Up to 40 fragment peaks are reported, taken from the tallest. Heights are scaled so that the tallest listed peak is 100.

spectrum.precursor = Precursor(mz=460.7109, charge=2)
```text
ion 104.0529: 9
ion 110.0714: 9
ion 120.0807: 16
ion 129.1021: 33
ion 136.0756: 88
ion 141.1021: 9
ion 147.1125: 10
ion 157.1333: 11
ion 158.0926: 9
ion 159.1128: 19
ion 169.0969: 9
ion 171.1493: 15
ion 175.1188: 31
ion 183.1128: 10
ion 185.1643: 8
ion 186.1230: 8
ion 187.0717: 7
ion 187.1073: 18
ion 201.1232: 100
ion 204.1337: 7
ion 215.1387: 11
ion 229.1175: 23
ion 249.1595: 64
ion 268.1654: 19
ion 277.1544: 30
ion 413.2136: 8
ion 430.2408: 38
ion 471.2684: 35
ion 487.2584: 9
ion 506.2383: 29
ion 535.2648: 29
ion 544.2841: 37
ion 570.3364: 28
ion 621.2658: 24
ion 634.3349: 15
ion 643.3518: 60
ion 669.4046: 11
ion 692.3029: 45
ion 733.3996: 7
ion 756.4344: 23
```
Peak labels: {"y1": 175.12, "y4": 506.24, "y5": 621.27, "y6": 692.30, "b2": 229.12, "y1-NH3": 158.09, "a2": 201.12, "imm M": 104.05}
Peptide matches: {"DLADAMER": 0.98}
PTMs: none; Formula: C36H61N11O15S; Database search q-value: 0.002; Protein: Cysteine synthase (cysM, Q1LQF9); Protein positions: 141-148; Order not fixed by the main ion series: D1-L2, A5-E7

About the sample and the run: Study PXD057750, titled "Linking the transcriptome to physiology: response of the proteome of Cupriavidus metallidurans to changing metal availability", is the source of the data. The sample under study is from Cupriavidus metallidurans CH34. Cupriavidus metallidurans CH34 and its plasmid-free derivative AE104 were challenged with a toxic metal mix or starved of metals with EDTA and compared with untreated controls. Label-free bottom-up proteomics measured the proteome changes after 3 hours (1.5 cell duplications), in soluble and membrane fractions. The sample: medium: Tris-buffered mineral salt medium with sodium gluconate. The peptides come from proteins digested with trypsin. Instrument and fragmentation method: Orbitrap Exploris 480, HCD.